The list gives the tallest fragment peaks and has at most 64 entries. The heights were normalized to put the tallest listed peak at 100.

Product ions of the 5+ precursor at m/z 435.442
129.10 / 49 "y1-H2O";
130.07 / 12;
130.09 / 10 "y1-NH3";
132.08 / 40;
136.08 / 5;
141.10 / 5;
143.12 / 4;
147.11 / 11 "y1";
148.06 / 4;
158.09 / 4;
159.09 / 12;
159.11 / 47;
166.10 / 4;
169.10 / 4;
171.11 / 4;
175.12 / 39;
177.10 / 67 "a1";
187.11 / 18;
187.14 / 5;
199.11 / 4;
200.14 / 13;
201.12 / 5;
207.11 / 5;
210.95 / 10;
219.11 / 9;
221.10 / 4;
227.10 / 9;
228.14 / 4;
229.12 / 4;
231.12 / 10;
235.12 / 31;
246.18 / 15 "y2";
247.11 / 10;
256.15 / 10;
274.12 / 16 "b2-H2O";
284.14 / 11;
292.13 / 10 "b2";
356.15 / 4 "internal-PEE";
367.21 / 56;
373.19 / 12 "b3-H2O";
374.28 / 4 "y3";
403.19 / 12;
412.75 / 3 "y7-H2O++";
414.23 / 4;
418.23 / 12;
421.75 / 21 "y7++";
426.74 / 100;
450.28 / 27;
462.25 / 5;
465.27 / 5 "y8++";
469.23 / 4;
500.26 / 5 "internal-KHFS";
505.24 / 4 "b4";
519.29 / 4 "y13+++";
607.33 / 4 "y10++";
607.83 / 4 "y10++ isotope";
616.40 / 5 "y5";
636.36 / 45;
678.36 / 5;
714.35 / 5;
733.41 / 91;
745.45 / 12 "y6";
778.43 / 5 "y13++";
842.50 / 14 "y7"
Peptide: [Carbamidomethyl]-FSVNLDVKHFSPEELKVK [0.70]

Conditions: Species sampled: Homo sapiens. Conditions of this sample: material: lens fiber cells; extract: urea-insoluble fraction; lens region: inner nucleus. The protease used was trypsin. Spectra from Q Exactive, fragmentation method HCD.